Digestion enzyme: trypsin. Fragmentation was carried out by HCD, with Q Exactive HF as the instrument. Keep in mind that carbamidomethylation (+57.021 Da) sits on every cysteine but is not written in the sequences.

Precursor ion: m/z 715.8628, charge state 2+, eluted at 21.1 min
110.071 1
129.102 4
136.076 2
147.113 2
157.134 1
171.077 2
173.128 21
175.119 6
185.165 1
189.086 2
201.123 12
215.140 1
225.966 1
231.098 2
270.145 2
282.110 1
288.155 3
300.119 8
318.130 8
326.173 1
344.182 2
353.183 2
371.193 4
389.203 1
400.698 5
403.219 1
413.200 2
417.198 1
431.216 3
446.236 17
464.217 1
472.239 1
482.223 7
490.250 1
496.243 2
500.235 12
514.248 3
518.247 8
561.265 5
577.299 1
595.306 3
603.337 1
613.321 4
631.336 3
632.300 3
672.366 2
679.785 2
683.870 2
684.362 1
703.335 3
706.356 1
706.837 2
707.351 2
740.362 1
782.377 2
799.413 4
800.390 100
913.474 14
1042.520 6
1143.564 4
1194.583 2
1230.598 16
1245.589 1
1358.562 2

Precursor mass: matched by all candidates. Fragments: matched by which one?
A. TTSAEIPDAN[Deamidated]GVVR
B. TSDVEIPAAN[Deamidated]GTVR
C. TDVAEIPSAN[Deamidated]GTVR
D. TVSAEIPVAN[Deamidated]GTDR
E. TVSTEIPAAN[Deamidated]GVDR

Candidate E, TVSTEIPAAN[Deamidated]GVDR.

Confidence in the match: 99%
Labelled peaks: y1+ = 175.119, y4+ = 446.236, y5+ = 561.265, y6+ = 632.300, y7+ = 703.335, y8+ = 800.390, y8++ = 400.698, y9+ = 913.474, y11+ = 1143.564, y12+ = 1230.598, b2+ = 201.123, b3+ = 288.155, b4+ = 389.203, b5+ = 518.247, b6+ = 631.336, b8+ = 799.413, y8-H2O+ = 782.377, b3-H2O+ = 270.145, b4-H2O+ = 371.193, b5-H2O+ = 500.235, b6-H2O+ = 613.321, a2+ = 173.128, a5+ = 490.250, a6+ = 603.337, parent-NH3++ = 707.351, int(ST-H2O) = 171.077, int(ST) = 189.086, int(TE) = 231.098, int(STE-H2O) = 300.119, int(STE) = 318.130, int(TEI-H2O) = 326.173, int(TEI) = 344.182, int(VSTE) = 417.198, int(STEI) = 431.216